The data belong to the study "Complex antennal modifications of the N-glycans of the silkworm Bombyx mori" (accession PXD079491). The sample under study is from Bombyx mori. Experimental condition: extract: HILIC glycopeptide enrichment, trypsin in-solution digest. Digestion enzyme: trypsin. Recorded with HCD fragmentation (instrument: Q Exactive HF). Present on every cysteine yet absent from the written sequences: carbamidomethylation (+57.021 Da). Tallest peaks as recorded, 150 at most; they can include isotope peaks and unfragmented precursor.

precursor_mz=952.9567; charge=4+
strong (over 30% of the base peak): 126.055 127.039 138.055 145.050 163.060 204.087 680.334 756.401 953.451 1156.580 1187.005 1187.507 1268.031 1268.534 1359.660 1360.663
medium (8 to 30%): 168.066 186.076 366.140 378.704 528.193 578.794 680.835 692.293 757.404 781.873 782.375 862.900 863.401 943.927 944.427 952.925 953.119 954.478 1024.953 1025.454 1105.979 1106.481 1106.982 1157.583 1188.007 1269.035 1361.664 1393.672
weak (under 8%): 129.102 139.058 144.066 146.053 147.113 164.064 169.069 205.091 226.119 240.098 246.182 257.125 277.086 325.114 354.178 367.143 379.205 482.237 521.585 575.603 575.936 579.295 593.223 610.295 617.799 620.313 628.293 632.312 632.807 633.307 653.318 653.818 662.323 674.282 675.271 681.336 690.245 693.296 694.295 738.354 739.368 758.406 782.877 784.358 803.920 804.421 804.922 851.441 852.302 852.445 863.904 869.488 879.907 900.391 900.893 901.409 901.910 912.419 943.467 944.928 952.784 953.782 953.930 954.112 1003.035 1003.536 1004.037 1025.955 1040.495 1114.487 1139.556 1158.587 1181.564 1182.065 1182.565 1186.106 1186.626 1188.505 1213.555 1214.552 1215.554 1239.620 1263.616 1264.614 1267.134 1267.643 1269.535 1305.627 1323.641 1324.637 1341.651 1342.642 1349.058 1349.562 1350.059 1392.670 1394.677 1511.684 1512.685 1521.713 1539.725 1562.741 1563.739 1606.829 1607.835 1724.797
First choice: M[+15.9949]ETTNVPQSTNQQQQSQQQPQQQQQIPQQQQK
Confidence: strong
Other contenders: none
Calculated monoisotopic mass: 3807.7831 Da
Precursor mass error: +3.8 ppm
Bonds covered: 7 of 31
Peak assignments: y6 at 756.401, b6 at 692.293, y6 isotope at 757.404, y6++ at 378.704, b6 isotope at 693.296, y13++ at 803.920, y13++ isotope at 804.421, y7 at 869.488, b6-H2O at 674.282, y6++ isotope at 379.205, y1 at 147.113, y6 2nd isotope at 758.406, y1-H2O at 129.102, b6-NH3 at 675.271, y13++ 2nd isotope at 804.922, y6-NH3 at 739.368, b2 at 277.086, b5 at 593.223, b6 2nd isotope at 694.295, y13 at 1606.829, y13 isotope at 1607.835, b6-CH4SO at 628.293